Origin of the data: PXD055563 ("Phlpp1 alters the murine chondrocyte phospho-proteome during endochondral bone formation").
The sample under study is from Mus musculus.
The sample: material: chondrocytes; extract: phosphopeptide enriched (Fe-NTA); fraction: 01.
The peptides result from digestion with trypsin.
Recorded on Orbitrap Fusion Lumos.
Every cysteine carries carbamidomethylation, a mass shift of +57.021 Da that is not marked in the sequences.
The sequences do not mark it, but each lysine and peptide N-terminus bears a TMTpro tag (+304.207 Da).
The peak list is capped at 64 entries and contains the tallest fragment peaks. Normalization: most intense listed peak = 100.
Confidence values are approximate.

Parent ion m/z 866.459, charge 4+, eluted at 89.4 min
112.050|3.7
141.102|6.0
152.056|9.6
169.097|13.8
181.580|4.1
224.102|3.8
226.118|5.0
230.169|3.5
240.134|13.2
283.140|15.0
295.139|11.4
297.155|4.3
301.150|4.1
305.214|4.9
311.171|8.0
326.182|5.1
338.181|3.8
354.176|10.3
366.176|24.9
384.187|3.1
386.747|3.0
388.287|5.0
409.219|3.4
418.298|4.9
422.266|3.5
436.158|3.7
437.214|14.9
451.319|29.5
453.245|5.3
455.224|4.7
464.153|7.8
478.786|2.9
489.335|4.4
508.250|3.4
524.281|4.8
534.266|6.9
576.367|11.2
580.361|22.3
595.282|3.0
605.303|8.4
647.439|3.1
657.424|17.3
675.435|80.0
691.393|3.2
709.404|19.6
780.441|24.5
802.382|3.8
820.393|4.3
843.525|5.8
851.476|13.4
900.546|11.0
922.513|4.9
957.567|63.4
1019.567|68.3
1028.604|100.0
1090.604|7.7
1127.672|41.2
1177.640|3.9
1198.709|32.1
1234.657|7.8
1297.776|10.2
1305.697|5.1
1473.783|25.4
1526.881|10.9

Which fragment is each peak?
| m/z | ion |
|---|---|
| 451.32 | y1 |
| 580.36 | y2 |
| 709.40 | y3 |
| 780.44 | y4 |
| 851.48 | y5 |
| 922.51 | y6 |
| 1019.57 | y7 |
| 1090.60 | y8 |
| 1177.64 | y9 |
| 1234.66 | y10 |
| 1305.70 | y11 |
| 1473.78 | y13 |
| 418.30 | b1 |
| 489.34 | b2 |
| 576.37 | b3 |
| 675.44 | b4 |
| 843.53 | b6 |
| 900.55 | b7 |
| 957.57 | b8 |
| 1028.60 | b9 |
| 1127.67 | b10 |
| 1198.71 | b11 |
| 1297.78 | b12 |
| 1526.88 | b15 |
| 691.39 | y3-H2O |
| 453.25 | y6-NH3^2 |
| 657.42 | b4-H2O |
| 647.44 | a4 |
| 141.10 | int(PA-CO) |
| 169.10 | int(PA) |
| 226.12 | int(PAG) |
| 240.13 | int(AAP) |
| 283.14 | int(PAGG) |
| 297.16 | int(AAPG) |
| 311.17 | int(AAPA) |
| 354.18 | int(PAGGA) |
| 384.19 | int(PAAGS) |
| 455.22 | int(PAAGSA) |
| 464.15 | int(PGS(ph)AA) |
| 305.21 | cleaved tag |

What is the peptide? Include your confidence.
LASVPAGGAVAVSAAPGS(ph)AAPAAGSAPAAAEEK
Assignment confidence: 0.90
Not ruled out: LASVPAGGAVAVS(ph)AAPGSAAPAAGSAPAAAEEK - 0.05

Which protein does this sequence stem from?
Large ribosomal subunit protein P2 (Rplp2, P99027), residues 62 to 94; number of other genes with the same peptide: 1.

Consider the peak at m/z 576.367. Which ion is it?
Ion: b3. m/z: 576.367. Corresponds to the first 3 residues (LAS), charge 1+.

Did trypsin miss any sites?
Missed sites: 0.